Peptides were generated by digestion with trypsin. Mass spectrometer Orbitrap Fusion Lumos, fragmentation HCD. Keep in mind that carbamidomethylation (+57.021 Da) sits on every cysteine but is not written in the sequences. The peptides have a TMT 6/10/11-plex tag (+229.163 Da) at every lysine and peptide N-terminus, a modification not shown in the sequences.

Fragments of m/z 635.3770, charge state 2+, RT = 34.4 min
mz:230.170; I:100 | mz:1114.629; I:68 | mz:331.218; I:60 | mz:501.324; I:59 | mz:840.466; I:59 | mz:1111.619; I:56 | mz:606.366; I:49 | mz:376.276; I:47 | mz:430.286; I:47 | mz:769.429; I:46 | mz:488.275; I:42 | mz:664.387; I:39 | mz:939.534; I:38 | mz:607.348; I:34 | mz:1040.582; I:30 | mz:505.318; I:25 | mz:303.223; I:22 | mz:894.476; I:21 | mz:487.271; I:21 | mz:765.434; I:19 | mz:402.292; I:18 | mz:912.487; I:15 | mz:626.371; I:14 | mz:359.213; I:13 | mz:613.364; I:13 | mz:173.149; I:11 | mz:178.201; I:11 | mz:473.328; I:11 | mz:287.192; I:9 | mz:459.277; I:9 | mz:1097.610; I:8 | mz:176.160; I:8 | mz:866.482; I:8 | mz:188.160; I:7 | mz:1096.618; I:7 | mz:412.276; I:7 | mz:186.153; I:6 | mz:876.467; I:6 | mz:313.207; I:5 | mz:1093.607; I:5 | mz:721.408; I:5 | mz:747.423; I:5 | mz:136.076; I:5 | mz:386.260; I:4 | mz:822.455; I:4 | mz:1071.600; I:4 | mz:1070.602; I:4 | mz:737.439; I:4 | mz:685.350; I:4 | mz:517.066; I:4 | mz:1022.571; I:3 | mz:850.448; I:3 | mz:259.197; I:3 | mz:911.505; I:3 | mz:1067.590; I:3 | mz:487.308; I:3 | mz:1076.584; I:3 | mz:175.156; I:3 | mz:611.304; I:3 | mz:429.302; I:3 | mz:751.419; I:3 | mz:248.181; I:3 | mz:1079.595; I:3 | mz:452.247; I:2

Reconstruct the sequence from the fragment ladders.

Precursor m/z 635.3770 at 2+ works out to 1268.739 Da neutral mass.

y series, C-terminal residue first, counted from water plus a proton (19.018):
y1 376.276: +357.258 = K(+229.16)
y2 505.318: +129.042 = E
y3 606.366: +101.048 = T
y4 769.429: +163.063 = Y
y5 840.466: +71.037 = A
y6 939.534: +99.068 = V
End of the y ladder to MH+: 330.21 = T with the terminal +229.16

The b-ion series, read from the N-terminus, with a start of 1.007 (one proton):
b1 331.218: +330.211 = T with the terminal +229.16
b2 430.286: +99.068 = V
b3 501.324: +71.038 = A
b4 664.387: +163.063 = Y
b5 765.434: +101.047 = T
b6 894.476: +129.042 = E
Whole peptide (MH+, less water) minus the last b ion: 357.26 = K(+229.16)

The assignment is TVAYTEK, and calculation gives its mass as 1268.738 Da.

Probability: 0.99
What each peak is: [(376.276, "y1+"), (505.318, "y2+"), (606.366, "y3+"), (769.429, "y4+"), (840.466, "y5+"), (939.534, "y6+"), (331.218, "b1+"), (430.286, "b2+"), (501.324, "b3+"), (664.387, "b4+"), (765.434, "b5+"), (894.476, "b6+"), (487.308, "y2-H2O+"), (751.419, "y4-H2O+"), (822.455, "y5-H2O+"), (412.276, "b2-H2O+"), (747.423, "b5-H2O+"), (876.467, "b6-H2O+"), (303.223, "a1+"), (402.292, "a2+"), (473.328, "a3+"), (737.439, "a5+"), (866.482, "a6+"), (626.371, "parent-H2O++"), (136.076, "immonium Y"), (230.170, "intact tag")]